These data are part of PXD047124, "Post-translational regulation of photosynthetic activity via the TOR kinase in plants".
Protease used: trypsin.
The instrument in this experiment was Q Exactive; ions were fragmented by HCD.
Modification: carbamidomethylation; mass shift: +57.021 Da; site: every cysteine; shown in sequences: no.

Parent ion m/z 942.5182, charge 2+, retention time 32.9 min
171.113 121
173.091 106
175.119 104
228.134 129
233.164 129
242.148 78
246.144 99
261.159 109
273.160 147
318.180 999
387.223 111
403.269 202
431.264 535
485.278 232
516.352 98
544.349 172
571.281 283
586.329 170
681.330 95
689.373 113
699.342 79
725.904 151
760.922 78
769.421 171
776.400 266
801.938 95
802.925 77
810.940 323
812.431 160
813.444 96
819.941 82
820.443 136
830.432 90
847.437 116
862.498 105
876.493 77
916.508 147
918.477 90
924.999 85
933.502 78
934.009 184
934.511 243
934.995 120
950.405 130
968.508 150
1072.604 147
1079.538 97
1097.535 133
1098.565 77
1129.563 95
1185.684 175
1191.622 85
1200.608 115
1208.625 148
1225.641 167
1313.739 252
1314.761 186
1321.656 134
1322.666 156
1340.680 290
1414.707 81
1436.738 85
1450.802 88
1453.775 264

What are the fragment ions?
246.14 (y2), 571.28 (y5), 699.34 (y6), 812.43 (y7), 968.51 (y9), 1225.64 (y11), 1340.68 (y12), 1453.78 (y13), 171.11 (b2), 318.18 (b3), 431.26 (b4), 544.35 (b5), 916.51 (b8), 1072.60 (b10), 1185.68 (b11), 1313.74 (b12), 1450.80 (b13), 725.90 (b13++), 769.42 (b14++), 819.94 (b15++), 876.49 (b16++), 228.13 (y2-H2O), 681.33 (y6-H2O), 1079.54 (y10-H2O), 1208.63 (y11-NH3), 1322.67 (y12-H2O), 1436.74 (y13-NH3), 810.94 (b15-H2O++), 403.27 (a4), 516.35 (a5), 933.50 (p-H2O++), 934.01 (p-NH3++), 233.16 (int. LF-CO), 242.15 (int. IQ), 261.16 (int. LF), 820.44 (b15++ M+1), 934.51 (p-NH3++ M+1)

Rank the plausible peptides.
GLFIIDKEGVIQHSTIN
Confidence: 0.99

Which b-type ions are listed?
b2, b3, b4, b5, b8, b10, b11, b12, b13, b14, b15 and b16.

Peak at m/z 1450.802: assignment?
m/z 1450.802: b13, the first 13 residues (GLFIIDKEGVIQH), charge 1+.